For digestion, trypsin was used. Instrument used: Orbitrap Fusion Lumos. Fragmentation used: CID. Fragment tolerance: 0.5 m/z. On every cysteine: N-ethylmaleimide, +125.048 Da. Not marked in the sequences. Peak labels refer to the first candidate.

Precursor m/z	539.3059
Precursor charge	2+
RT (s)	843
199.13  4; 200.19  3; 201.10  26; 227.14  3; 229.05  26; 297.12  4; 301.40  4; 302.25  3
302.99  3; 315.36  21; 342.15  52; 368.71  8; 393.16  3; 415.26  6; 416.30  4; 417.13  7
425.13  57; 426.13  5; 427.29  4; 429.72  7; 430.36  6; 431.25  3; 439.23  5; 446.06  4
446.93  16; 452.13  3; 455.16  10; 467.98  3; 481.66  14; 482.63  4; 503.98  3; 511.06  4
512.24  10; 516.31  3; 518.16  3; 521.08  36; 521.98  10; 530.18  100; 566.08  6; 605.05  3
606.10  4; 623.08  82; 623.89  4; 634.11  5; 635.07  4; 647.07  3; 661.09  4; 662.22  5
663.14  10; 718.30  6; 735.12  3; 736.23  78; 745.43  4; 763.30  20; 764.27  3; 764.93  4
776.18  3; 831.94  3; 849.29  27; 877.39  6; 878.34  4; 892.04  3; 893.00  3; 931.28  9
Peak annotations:
ion	m/z
y3	315.36
y4	452.13
y5	566.08
y6	623.08
y7	736.23
y8	849.29
y8^2	425.13
y9^2	481.66
b2	229.05
b3	342.15
b4	455.16
b5	512.24
b7	763.30
b9	931.28
y3-18	297.12
b7-18	745.43
a2 or y2-17	201.10
p-18^2	530.18
y6 isotope	623.89
b7 isotope	764.27
ID: DIILGNHPAK (prob. 0.99)
PTMs: none; Calculated mass: 1076.5978 Da; Precursor mass error: -0.6 ppm; Bonds covered: 8 of 9; Observed mass: 1076.597 Da; Residues whose order the peaks leave open: P8-A9